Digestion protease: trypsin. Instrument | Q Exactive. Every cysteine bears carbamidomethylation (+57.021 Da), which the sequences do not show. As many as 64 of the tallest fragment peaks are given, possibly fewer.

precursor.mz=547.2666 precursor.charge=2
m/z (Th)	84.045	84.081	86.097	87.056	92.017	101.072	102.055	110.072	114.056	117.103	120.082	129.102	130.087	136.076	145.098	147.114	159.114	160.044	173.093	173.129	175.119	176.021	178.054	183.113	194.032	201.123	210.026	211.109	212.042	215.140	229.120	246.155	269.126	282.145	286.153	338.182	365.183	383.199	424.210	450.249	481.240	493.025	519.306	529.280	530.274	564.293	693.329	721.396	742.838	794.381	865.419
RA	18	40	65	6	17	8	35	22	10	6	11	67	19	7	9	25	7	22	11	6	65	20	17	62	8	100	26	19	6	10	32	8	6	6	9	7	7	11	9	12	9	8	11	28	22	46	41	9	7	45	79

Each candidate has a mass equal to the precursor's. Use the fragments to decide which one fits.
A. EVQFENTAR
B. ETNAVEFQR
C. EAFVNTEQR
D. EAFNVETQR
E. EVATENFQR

Option E: EVATENFQR. b and y ions matched to peaks: 4 for A, 2 for B, 1 for C, 1 for D and 7 for E.

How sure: almost certain
Assignments: 201.123 -> a2 | 865.419 -> y7 | 175.119 -> y1 | 564.293 -> y4 | 794.381 -> y6 | 693.329 -> y5 | 102.055 -> a1 | 229.120 -> b2 | 211.109 -> b2-H2O | 84.045 -> Imm-E-H2O | 450.249 -> y3 | 120.082 -> Imm-F | 383.199 -> b4-H2O | 173.093 -> int AT | 145.098 -> int AT-CO | 424.210 -> y7-H2O++ | 286.153 -> y2-NH3 | 101.072 -> Imm-Q | 282.145 -> b3-H2O | 87.056 -> Imm-N